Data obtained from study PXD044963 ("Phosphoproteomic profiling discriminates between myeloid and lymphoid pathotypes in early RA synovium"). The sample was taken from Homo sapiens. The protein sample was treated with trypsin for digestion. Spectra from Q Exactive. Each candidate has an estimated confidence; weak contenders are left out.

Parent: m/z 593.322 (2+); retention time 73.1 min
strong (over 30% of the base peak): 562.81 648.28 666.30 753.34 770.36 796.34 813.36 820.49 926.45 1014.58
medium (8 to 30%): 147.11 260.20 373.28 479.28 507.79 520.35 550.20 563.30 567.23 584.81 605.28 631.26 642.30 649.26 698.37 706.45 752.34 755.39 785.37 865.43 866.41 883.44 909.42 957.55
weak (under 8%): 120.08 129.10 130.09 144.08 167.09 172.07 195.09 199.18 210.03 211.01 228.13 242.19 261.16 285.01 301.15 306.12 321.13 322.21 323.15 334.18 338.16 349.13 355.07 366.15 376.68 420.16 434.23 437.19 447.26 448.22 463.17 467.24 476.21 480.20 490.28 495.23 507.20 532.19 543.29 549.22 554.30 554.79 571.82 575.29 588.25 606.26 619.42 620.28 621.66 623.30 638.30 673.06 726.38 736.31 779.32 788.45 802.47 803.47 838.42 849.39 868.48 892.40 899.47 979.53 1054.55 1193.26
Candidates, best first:
  [Carbamyl]-QGHNSVFLIK: 0.90
Modified residues: carbamylation on the N-terminus | Molecular formula: C53H84N16O15 | Calculated monoisotopic mass: 1184.6302 Da | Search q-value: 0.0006 | Source protein: Hemopexin (HPX, P02790) | Protein positions: 103-112 | Order not shown by the fragments: none
Assignments:
y1	147.11
y2	260.20
y3	373.28
y4	520.35
y5	619.42
y6	706.45
y7	820.49
y8	957.55
y8²⁺	479.28
y9	1014.58
y9²⁺	507.79
b1	172.07
b3	366.15
b4	480.20
b5	567.23
b6	666.30
b7	813.36
b8	926.45
y1-H2O	129.10
y1-NH3	130.09
y2-H2O	242.19
y7-H2O	802.47
y7-NH3	803.47
b3-NH3	349.13
b4-NH3	463.17
b5-H2O	549.22
b5-NH3	550.20
b6-H2O	648.28
b6-NH3	649.26
b7-NH3	796.34
b8-NH3	909.42
a1	144.08
a3	338.16
a6	638.30
a7	785.37
parent-NH3²⁺	584.81
internal-GH-CO	167.09
internal-GH	195.09
internal-FL	261.16
internal-NSV	301.15
internal-SVF	334.18
internal-SVFL	447.26
internal-NSVF	448.22
imm(F)	120.08